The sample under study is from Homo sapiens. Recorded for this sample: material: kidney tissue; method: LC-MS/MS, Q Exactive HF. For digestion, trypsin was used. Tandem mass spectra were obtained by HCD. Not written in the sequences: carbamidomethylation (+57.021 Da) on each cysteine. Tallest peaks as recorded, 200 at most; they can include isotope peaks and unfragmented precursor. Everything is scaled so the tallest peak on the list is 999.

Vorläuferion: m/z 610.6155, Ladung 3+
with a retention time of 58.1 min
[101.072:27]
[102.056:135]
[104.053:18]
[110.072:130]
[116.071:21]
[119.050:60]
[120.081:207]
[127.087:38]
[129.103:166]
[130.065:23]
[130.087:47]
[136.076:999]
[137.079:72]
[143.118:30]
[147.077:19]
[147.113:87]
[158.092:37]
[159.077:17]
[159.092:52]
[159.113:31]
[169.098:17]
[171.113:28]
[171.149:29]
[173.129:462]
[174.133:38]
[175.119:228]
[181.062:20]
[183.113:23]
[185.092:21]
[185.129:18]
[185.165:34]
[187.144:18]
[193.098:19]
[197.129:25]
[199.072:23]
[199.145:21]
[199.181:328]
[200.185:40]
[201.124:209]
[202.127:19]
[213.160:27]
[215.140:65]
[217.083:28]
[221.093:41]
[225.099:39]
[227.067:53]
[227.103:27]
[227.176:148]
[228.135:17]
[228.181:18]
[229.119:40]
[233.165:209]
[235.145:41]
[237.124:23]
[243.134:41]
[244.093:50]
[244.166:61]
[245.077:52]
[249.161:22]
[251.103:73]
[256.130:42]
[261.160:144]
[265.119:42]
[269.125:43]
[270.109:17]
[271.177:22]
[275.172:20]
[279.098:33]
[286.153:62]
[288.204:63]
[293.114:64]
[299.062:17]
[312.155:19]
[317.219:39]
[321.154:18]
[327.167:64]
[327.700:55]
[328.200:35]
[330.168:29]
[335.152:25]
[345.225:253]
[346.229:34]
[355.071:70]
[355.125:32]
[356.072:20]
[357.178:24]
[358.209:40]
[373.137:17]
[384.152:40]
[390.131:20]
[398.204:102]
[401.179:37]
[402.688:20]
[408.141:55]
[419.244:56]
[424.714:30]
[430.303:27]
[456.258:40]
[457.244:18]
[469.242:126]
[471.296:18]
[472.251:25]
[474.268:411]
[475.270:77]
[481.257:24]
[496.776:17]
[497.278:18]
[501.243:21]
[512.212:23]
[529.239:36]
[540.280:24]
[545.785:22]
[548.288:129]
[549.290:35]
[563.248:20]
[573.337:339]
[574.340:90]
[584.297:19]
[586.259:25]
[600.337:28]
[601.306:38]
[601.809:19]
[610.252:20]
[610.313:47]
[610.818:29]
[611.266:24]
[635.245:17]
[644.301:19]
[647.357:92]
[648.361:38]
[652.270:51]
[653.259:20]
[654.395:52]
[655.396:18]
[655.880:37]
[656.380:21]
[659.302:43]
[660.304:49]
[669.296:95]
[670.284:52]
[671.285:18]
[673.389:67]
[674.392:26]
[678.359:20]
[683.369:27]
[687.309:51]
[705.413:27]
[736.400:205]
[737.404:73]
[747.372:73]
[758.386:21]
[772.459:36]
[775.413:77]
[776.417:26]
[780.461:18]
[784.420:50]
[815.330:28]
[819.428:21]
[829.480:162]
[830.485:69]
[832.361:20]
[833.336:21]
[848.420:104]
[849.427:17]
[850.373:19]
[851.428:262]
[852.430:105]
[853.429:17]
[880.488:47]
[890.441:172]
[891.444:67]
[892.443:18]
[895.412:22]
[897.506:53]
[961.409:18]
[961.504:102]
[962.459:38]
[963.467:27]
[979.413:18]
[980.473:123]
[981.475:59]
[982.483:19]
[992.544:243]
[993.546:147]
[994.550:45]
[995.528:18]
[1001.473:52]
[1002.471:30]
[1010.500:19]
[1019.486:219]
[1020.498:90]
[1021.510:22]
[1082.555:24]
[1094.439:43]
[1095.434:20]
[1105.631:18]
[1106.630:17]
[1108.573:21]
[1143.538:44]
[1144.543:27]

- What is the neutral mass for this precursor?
  With 1.00728 as the proton mass, (m/z − 1.00728) × 3 = 1828.825 Da.

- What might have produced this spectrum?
  [Carbamyl]-NKDQGTYEDYVEGLR
ID confidence: 99%
Also possible: none in contention

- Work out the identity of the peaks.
  - 101.072: immonium Q
- 102.056: immonium E
- 136.076: immonium Y
- 137.079: immonium Y isotope
- 158.092: y1-NH3
- 175.119: y1
- 269.125: b2-NH3
- 271.177: y2-NH3
- 286.153: b2
- 288.204: y2
- 335.152: b6-H2O 2+
- 345.225: y3
- 346.229: y3 isotope
- 384.152: b3-NH3
- 390.131: int. YED-H2O
- 401.179: b3
- 408.141: int. YED
- 456.258: y4-H2O
- 457.244: y4-NH3
- 474.268: y4
- 475.270: y4 isotope
- 501.243: a4
- 512.212: b4-NH3
- 529.239: b4
- 573.337: y5
- 574.340: y5 isotope
- 586.259: b5
- 669.296: b6-H2O
- 670.284: b6-NH3
- 671.285: b6-NH3 isotope
- 687.309: b6
- 736.400: y6
- 737.404: y6 isotope
- 832.361: b7-H2O
- 850.373: b7
- 851.428: y7
- 852.430: y7 isotope
- 853.429: y7 2nd isotope
- 961.409: b8-H2O
- 962.459: y8-H2O
- 963.467: y8-H2O isotope
- 979.413: b8
- 980.473: y8
- 981.475: y8 isotope
- 982.483: y8 2nd isotope
- 1094.439: b9
- 1095.434: b9 isotope
- 1143.538: y9
- 1144.543: y9 isotope

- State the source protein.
  Myosin light polypeptide 6 (MYL6, P60660), residues 80 to 94.

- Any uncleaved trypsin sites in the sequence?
  The chain stayed uncut after K2, which makes 1.